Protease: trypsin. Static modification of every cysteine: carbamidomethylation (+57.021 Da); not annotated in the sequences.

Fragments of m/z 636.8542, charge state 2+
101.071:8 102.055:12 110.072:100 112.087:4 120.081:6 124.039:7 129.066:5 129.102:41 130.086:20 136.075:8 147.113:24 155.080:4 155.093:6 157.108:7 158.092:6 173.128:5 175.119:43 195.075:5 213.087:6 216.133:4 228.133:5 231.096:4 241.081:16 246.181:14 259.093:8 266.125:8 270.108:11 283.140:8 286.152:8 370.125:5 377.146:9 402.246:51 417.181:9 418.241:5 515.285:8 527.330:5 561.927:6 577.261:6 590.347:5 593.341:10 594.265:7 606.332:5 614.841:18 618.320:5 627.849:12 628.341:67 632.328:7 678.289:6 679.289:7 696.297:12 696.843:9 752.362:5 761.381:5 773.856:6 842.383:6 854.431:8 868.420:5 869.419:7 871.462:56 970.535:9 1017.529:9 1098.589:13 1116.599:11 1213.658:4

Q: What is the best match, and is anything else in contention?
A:
1. RVGTLTQDVQR | 99%

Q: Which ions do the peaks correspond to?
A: 175.119 y1, 402.246 y3, 1017.529 y9, 1116.599 y10, 527.330 b5, 871.462 b8, 970.535 b9, 1098.589 b10, 157.108 y1-H2O, 158.092 y1-NH3, 286.152 y2-NH3, 854.431 b8-NH3, 627.849 precursor-H2O++, 628.341 precursor-NH3++, 101.071 Q immonium, 112.087 R-NH3 immonium

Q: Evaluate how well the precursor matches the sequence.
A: The theoretical value, m/z 636.8546, yields a relative error of -0.6 ppm.

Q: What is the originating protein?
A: Gamma-aminobutyric acid type B receptor subunit 2 (Gabbr2, Q80T41), residues 196 to 206.

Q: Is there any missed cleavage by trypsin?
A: Cleavage did not occur after R1; the total is 1.

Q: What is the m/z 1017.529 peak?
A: You are looking at y9 at m/z 1017.529, which corresponds to the last 9 residues (GTLTQDVQR), charge 1+.